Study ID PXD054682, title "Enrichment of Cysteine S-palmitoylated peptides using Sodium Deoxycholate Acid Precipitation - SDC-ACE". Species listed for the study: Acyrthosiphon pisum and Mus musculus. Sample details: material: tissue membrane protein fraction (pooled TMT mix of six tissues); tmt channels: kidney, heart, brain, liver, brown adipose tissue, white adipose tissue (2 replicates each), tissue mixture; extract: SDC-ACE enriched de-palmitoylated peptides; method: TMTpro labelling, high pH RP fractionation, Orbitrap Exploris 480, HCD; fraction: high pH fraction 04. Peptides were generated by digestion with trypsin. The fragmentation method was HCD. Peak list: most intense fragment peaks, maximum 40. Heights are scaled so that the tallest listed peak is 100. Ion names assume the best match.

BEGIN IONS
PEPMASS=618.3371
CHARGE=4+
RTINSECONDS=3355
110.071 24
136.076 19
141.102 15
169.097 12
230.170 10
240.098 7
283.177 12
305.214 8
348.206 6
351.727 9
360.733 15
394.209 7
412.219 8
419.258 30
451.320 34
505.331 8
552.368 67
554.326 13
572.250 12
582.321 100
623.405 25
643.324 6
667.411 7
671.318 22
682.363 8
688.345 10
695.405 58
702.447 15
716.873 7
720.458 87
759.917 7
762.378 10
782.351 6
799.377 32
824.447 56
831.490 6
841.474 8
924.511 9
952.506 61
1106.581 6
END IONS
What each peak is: 451.320 is y1 | 552.368 is y2 | 623.405 is y3 | 720.458 is y4 | 360.733 is y4^2 | 682.363 is b9^2 | 762.378 is b10^2 | 702.447 is y4-18 | 351.727 is y4-18^2 | 831.490 is y5-17 | 136.076 is imm(Y) | 305.214 is whole tag
Assignment: NYLEQPGK[TMTpro]EC[Carbamidomethyl]VQPATK[TMTpro]
Confidence in the match: 90%
Calculated monoisotopic mass: 2469.3183 Da; Mass error: +0.4 ppm; Share of listed intensity explained: 35%; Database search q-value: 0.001; Protein: Sarcoplasmic/endoplasmic reticulum calcium ATPase 2 (Atp2a2, O55143); Observed mass: 2469.319 Da; Order taken from the database: N1-E9, V11-Q12